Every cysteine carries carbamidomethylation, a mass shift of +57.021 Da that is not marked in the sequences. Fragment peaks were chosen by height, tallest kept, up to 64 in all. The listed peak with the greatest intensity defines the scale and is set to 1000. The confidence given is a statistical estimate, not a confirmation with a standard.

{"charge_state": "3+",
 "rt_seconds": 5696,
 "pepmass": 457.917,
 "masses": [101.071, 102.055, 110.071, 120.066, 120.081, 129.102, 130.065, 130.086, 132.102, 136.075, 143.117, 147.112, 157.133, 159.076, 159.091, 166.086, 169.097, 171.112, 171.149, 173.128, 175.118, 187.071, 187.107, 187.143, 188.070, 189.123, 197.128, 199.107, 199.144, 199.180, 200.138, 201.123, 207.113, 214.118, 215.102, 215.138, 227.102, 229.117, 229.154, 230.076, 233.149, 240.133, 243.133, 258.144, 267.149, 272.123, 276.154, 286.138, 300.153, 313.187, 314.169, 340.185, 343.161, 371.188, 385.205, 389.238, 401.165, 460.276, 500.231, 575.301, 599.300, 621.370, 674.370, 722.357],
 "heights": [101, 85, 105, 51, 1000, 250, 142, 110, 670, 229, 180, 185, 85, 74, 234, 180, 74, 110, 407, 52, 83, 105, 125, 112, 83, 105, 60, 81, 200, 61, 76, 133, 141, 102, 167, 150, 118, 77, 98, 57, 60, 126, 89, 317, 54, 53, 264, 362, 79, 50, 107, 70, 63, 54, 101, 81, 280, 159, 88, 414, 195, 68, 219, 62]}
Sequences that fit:
  VVDGLDVVDAIEK - 99%
Cleavages seen: 10 of 12
Protein: Peptidyl-prolyl cis-trans isomerase (ppiab, Q6PC53)
Position in protein: 132-144
Organism: Danio rerio
Order not shown by the fragments: L5-D6
Peak identities:
y5: 575.301
a2: 171.149
internal DGL: 286.138
y2-H2O: 258.144
internal DGLD: 401.165
y2: 276.154
y1-H2O: 129.102
y6: 674.370
b2: 199.144
b6: 599.300
y1: 147.112
y4: 460.276
y1-NH3: 130.086
b3: 314.169
internal VDGL: 385.205
Imm-E: 102.055
y3: 389.238
internal DAI: 300.153
b4: 371.188
internal VDG: 272.123

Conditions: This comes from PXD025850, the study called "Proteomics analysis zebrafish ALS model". Source organism: Danio rerio. Sample conditions: material: whole larvae; time: 6 days post fertilization. The peptides result from digestion with trypsin. Acquisition instrument: Q Exactive.